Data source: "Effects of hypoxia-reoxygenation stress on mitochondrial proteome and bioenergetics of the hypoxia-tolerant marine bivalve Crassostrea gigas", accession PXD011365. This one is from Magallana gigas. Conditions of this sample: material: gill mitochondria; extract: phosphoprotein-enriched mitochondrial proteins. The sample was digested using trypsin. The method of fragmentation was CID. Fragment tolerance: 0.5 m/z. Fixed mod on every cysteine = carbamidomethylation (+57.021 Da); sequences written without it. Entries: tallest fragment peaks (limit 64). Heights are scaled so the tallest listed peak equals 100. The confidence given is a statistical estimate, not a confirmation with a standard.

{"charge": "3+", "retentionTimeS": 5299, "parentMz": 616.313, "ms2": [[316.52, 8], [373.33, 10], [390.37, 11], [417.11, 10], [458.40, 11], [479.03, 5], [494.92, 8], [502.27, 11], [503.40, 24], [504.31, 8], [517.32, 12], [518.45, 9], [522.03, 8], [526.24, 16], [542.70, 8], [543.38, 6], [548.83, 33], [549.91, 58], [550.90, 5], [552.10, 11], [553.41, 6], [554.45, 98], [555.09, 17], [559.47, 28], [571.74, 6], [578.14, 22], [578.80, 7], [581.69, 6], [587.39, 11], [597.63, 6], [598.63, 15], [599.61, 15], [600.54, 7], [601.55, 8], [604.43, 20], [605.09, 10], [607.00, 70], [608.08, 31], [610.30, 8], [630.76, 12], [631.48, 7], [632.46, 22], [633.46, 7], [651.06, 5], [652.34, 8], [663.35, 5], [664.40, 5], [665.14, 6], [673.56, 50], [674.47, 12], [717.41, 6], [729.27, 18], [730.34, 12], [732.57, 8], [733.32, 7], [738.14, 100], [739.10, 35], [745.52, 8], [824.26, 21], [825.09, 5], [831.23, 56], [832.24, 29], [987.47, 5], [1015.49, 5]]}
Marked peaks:
m/z 390.37: y3
m/z 503.40: y4
m/z 632.46: y5
m/z 745.52: y6
m/z 417.11: y7(2+)
m/z 559.47: y9(2+)
m/z 673.56: y11(2+)
m/z 738.14: y12(2+)
m/z 831.23: y13(2+)
m/z 554.45: y13(3+)
m/z 578.14: y14(3+)
m/z 502.27: b4
m/z 1015.49: b8
m/z 552.10: b9(2+)
m/z 504.31: y4 13C
m/z 633.46: y5 13C
Proposed peptide: DAWEIDRESLELSKR, probability 99%
Mods: none | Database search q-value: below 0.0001 | Order taken from the database: I5-D6, R7-E8, S13-R15